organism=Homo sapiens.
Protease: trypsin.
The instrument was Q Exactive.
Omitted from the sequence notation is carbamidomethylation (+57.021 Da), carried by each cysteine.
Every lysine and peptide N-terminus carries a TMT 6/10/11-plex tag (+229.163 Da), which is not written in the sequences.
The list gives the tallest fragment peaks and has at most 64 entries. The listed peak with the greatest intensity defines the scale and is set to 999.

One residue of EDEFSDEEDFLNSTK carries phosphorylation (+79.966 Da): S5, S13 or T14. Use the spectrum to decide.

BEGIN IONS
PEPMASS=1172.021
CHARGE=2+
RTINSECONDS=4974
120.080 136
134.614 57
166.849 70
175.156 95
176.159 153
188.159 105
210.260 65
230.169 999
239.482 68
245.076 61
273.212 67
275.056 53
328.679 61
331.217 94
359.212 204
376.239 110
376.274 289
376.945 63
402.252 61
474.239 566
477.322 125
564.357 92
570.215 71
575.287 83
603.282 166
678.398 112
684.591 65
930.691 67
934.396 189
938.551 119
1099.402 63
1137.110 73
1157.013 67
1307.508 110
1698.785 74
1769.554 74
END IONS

The modification is located at S5, i.e. EDEFS[Phospho]DEEDFLNSTK. Compatible with y(3) at 564.357, y(4) at 678.398 and y(6) at 938.551: S5. Not compatible: S13. The evidence from y(2) at 477.322, y(4) at 678.398 and y(6) at 938.551 fits S5 and not T14.

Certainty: high
Ion assignments: cleaved tag at 230.17, b(2) at 474.24, y(1) at 376.27, b(1) at 359.21, b(6)-H3PO4 at 934.40, b(3) at 603.28, imm(F) at 120.08, y(2) at 477.32, y(6) at 938.55, y(4) at 678.40, b(9)-H3PO4 at 1307.51, a(1) at 331.22, y(3) at 564.36, a(3) at 575.29, internal DE at 245.08